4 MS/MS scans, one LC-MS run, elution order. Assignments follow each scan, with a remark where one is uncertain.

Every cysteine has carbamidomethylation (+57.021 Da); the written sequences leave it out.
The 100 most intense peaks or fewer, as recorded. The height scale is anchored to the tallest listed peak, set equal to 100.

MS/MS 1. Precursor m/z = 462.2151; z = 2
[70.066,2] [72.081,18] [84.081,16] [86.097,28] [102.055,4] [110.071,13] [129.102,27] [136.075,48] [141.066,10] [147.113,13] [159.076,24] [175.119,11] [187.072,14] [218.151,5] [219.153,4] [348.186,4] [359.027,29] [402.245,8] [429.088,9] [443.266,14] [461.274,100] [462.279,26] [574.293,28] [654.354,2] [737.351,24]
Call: GEYGDVQR
Assignment confidence: 80%
Competing matches: n/a
Observed mass: 922.416 Da
Ions assigned: immonium V = 72.081 | immonium E = 102.055 | immonium Y = 136.075 | a2 = 159.076 | y1 = 175.119 | b2 = 187.072 | y3 = 402.245 | y5 = 574.293 | y6 = 737.351

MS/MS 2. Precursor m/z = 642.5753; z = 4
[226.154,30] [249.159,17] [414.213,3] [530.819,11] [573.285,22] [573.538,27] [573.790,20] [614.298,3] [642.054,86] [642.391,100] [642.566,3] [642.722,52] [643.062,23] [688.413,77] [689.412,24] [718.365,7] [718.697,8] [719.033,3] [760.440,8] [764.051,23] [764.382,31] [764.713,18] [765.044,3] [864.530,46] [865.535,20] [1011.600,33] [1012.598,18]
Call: no reliable match
Observed mass: 2566.272 Da

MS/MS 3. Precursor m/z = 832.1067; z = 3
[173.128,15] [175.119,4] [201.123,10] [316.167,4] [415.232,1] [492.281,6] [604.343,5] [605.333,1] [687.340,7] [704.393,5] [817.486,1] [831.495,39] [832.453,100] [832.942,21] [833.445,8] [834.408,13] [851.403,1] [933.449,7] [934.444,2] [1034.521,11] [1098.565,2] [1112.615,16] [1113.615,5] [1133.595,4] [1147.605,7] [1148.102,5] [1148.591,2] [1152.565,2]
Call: unknown
Observed mass: 2493.298 Da

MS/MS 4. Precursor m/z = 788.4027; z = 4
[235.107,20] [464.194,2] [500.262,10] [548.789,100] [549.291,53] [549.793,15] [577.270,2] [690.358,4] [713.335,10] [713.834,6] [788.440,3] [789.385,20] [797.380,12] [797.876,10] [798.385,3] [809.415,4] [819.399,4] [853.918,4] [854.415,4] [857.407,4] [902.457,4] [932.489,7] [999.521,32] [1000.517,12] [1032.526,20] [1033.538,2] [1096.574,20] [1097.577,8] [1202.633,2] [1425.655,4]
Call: unassigned
Observed mass: 3149.582 Da

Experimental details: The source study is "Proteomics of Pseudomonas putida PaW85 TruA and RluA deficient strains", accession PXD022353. Derived from Pseudomonas putida KT2440. Recorded for this sample: strain: PaW85 (KT2440 isogenic); material: whole cells; genotype: wild type; medium: M9 glucose + casamino acids; time: mid-log phase. Proteins were proteolysed with trypsin. MS/MS acquired on LTQ Orbitrap XL.